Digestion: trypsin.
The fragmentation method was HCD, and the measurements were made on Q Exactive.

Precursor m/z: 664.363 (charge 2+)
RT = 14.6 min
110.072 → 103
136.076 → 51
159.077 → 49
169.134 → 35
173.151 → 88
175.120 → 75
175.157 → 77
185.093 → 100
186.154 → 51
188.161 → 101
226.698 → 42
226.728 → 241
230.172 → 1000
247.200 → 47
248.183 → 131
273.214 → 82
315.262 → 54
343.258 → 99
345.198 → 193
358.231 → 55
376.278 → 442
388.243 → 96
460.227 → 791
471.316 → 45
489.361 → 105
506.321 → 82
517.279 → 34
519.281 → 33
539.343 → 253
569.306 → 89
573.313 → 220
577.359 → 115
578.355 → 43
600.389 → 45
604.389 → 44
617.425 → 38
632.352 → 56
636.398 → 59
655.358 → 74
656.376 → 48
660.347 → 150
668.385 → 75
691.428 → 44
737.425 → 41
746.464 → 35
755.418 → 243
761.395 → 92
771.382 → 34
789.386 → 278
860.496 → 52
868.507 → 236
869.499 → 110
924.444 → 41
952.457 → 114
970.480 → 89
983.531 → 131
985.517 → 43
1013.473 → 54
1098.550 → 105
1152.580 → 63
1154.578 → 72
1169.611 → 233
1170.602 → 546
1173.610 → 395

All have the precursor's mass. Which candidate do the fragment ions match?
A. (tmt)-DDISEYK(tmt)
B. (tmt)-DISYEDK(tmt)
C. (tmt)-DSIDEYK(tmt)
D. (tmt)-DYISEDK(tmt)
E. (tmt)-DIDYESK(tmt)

A - (tmt)-DDISEYK(tmt). Matched b and y ions by option: 12 for A, 4 for B, 8 for C, 4 for D and 6 for E.

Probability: 90%
Peaks accounted for: 376.278: y1; 539.343: y2; 668.385: y3; 755.418: y4; 868.507: y5; 983.531: y6; 345.198: b1; 460.227: b2; 573.313: b3; 660.347: b4; 789.386: b5; 952.457: b6; 771.382: b5-18; 632.352: a4; 761.395: a5; 655.358: parent-18(2+); 136.076: imm(Y); 230.172: whole tag; 869.499: y5 13C